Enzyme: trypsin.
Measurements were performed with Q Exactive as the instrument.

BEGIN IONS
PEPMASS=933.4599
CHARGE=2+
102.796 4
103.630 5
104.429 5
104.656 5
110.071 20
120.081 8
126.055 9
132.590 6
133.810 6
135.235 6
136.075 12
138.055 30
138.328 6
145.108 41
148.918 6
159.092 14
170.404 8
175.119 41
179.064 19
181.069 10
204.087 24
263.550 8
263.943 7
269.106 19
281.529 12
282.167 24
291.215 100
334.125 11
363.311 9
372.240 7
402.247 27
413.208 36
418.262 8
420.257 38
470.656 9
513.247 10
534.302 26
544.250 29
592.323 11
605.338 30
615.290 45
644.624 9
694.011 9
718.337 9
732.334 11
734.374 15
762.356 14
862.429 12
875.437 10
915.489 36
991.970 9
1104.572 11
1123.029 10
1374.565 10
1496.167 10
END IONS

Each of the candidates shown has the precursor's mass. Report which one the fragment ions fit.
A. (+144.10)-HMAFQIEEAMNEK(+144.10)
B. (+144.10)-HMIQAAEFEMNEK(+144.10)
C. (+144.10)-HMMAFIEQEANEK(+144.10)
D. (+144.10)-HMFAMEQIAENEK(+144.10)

Chosen: C ((+144.10)-HMMAFIEQEANEK(+144.10)). The b and y ion matches total 5 for A, 5 for B, 13 for C and 8 for D.

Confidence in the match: almost certain
Explained peaks:
291.215 y1+
615.290 b4+
145.108 whole tag
420.257 y2+
413.208 b2+
605.338 y4+
544.250 b3+
402.247 y2-H2O+
534.302 y3+
282.167 b1+
110.071 imm(H)
734.374 y5+
762.356 b5+
862.429 y6+
334.125 int MMA
1104.572 y8+
875.437 b6+
120.081 imm(F)